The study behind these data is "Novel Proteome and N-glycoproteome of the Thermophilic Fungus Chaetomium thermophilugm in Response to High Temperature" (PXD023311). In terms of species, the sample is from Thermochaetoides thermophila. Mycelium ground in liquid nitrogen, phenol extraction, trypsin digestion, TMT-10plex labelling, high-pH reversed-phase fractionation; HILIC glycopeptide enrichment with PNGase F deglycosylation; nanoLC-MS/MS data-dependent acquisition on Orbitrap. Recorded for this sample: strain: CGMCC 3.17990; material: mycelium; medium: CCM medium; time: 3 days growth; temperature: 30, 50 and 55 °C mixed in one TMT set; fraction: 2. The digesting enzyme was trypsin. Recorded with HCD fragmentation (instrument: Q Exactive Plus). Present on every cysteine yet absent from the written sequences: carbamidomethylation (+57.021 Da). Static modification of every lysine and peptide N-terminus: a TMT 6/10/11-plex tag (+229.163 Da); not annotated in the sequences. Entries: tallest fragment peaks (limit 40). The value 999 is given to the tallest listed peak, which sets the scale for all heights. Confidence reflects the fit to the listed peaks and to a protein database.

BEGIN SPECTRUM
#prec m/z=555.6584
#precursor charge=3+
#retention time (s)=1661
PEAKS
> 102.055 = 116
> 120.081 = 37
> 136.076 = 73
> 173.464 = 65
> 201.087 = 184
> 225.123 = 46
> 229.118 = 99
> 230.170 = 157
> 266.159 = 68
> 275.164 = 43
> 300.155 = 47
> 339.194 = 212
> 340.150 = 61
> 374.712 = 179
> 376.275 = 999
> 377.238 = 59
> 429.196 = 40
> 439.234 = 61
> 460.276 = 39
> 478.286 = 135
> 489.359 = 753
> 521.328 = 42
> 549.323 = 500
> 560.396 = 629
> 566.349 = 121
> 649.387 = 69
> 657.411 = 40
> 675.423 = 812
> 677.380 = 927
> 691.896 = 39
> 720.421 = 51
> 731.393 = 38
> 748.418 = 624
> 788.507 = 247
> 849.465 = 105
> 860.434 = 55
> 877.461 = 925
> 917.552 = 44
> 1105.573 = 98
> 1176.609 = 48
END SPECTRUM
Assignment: FTAQAELDALK (firm)
PTMs: only the fixed ones | Molecular formula: C70[13C]8H127N15[15N]2O22 | Theoretical neutral mass: 1663.9551 Da | Precursor mass error: -1.0 ppm | Backbone bonds with an ion: 10 of 10 | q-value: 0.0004 | Measured neutral mass: 1663.953 Da | Order not fixed by the main ion series: none
Peak assignments:
  102.055 E immonium
  120.081 F immonium
  201.087 internal AE
  229.118 internal LD
  230.170 cleaved tag
  300.155 internal LDA
  376.275 y1
  377.238 b1
  429.196 internal AELD
  460.276 b2-18
  478.286 b2
  489.359 y2
  521.328 a3
  549.323 b3
  560.396 y3
  649.387 a4
  657.411 y4-18
  675.423 y4
  677.380 b4
  720.421 a5
  731.393 b5-17
  748.418 b5
  788.507 y5
  849.465 a6
  860.434 b6-17
  877.461 b6
  917.552 y6
  1105.573 b8
  1176.609 b9